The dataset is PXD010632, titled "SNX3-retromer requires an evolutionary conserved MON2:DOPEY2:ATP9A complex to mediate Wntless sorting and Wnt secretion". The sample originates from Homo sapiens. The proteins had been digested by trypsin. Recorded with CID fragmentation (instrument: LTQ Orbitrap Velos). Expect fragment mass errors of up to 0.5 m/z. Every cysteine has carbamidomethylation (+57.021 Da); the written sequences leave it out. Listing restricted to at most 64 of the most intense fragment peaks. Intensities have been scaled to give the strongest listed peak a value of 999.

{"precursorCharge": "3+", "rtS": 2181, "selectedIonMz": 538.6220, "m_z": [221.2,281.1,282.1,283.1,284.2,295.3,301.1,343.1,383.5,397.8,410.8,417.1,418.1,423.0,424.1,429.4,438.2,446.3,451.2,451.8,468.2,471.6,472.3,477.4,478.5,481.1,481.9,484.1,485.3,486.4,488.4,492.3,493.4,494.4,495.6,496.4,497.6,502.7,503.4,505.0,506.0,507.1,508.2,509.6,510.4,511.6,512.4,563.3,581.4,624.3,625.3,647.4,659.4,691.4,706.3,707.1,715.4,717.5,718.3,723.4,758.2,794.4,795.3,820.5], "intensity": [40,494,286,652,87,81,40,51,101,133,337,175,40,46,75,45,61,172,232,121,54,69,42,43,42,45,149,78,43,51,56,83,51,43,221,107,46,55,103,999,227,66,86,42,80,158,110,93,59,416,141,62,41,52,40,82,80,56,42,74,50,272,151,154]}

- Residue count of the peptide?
  14 residues in total.

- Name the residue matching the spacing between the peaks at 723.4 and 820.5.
  The separation is 97.1, consistent with proline (P) at residue mass 97.1.

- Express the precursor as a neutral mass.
  Subtract 1.00728 from the m/z and multiply the result by 3: 1612.844 Da.

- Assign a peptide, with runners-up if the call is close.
  1. TTVHHAFPVVTENR[Label:13C(6)]	0.99

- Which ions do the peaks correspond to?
  505.0  y13+++
624.3  y5
410.8  y7++
794.4  b7
446.3  b8++
820.5  y7
795.3  b7 isotope
625.3  y5 isotope
397.8  b7++ or b11+++
508.2  y4-NH3
295.3  y2
424.1  y3
723.4  y6
647.4  b6
717.5  b13++